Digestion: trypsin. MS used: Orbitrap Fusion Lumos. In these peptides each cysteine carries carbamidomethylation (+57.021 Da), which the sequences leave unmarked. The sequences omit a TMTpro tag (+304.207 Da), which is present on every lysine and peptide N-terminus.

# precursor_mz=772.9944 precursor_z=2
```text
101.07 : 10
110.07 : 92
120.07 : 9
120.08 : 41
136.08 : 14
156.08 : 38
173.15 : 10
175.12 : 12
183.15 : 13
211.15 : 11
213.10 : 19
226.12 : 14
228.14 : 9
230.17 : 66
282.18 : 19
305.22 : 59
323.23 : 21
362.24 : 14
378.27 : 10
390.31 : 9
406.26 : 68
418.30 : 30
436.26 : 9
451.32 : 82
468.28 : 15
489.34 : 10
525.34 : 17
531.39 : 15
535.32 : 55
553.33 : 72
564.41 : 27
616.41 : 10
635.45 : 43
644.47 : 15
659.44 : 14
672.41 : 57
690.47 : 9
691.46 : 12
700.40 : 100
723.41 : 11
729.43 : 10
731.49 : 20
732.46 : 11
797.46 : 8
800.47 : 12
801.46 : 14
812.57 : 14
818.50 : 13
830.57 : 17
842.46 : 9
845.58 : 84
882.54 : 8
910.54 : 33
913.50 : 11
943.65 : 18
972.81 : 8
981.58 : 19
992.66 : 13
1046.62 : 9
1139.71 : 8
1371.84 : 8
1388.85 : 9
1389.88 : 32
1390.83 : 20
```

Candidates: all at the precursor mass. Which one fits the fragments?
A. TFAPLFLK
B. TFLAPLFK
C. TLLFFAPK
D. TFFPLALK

Candidate D: TFFPLALK. Match counts for b and y ions: 7 for A, 5 for B, 3 for C and 11 for D.

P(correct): 0.99
What each peak is: 451.32 y1, 564.41 y2, 635.45 y3, 845.58 y5, 992.66 y6, 406.26 b1, 553.33 b2, 700.40 b3, 797.46 b4, 910.54 b5, 981.58 b6, 535.32 b2-H2O, 378.27 a1, 525.34 a2, 672.41 a3, 882.54 a5, 183.15 int. PL-CO, 211.15 int. PL, 282.18 int. PLA, 120.08 immonium F, 305.22 cleaved tag